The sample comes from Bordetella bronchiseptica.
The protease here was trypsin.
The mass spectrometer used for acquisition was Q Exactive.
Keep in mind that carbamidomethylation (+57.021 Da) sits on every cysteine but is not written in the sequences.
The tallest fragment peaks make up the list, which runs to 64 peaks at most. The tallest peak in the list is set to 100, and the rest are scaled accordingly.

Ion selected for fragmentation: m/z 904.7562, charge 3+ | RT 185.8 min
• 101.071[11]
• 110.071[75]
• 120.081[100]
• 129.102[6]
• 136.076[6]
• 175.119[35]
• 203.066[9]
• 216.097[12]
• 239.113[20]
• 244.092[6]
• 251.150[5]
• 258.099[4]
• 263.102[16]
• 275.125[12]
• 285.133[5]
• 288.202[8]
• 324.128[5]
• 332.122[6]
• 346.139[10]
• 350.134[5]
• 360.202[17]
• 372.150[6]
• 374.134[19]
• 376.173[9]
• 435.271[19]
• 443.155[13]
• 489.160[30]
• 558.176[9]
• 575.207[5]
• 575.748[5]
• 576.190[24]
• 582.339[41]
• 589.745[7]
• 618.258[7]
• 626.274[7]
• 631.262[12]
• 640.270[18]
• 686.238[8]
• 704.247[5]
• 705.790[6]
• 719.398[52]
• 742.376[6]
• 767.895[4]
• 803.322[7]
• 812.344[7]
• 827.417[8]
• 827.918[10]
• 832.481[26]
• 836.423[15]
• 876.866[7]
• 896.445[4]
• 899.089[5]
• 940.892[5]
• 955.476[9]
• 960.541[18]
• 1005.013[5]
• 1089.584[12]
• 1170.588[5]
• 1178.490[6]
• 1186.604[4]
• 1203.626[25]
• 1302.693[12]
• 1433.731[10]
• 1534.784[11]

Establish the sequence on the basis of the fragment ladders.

At charge 3+, a precursor m/z of 904.7562 gives a neutral mass of 2711.247 Da.

With water plus a proton (19.018) as the starting point, the y ladder from the C-terminus reads:
y1 175.119: +156.101 = R
y2 288.202: +113.083 = L/I
y3 435.271: +147.069 = F
y4 582.339: +147.068 = F
y5 719.398: +137.059 = H
y6 832.481: +113.083 = L/I
y7 960.541: +128.060 = Q
y8 1089.584: +129.043 = E
y9 1203.626: +114.042 = N
y10 1302.693: +99.067 = V
y11 1433.731: +131.038 = M
y12 1534.784: +101.053 = T
Between the last y ion and the whole peptide (MH+): 1177.47 = an unassigned stretch

From the N-terminus, the b series, with one proton (1.007) as its origin:
b? 374.134: +373.127 = an unassigned stretch
b? 489.160: +115.026 = D
b? 576.190: +87.030 = S
b? 704.247: +128.057 = Q
b? 803.322: +99.075 = V
b? 1178.490: +375.168 = an unassigned stretch

These steps get as far as <gap 373.127>DSQV<gap 375.168>TMVNEQLHFFLR, leaving the gaps open. L is written for L/I.

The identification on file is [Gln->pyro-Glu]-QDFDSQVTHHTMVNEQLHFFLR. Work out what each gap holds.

[Gln->pyro-Glu]-QDF accounts for the 373.127 gap (calc. 373.127).
THH accounts for the 375.168 gap (calc. 375.166).
Calculated mass 2711.255 Da; observed 2711.247 Da.

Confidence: firm, 99%
Marked peaks:
mz,ion
175.119,y1
288.202,y2
435.271,y3
582.339,y4
719.398,y5
360.202,y5++
832.481,y6
960.541,y7
1089.584,y8
1203.626,y9
1302.693,y10
1433.731,y11
1534.784,y12
767.895,y12++
836.423,y13++
955.476,y15++
1005.013,y16++
374.134,b3
489.160,b4
576.190,b5
704.247,b6
803.322,b7
1178.490,b10
589.745,b10++
640.270,b11++
705.790,b12++
812.344,b14++
876.866,b15++
940.892,b16++
1186.604,y9-NH3
827.417,y13-H2O++
827.918,y13-NH3++
896.445,y14-NH3++
686.238,b6-H2O
631.262,b11-H2O++
346.139,a3
899.089,prec-NH3+++
203.066,internal-DS
216.097,internal-SQ
239.113,internal-TH
244.092,internal-NE
251.150,internal-LH
263.102,internal-DF
275.125,internal-HH
285.133,internal-HF
332.122,internal-FDS-H2O
350.134,internal-FDS
372.150,internal-NEQ
376.173,internal-THH
101.071,imm Q
110.071,imm H
120.081,imm F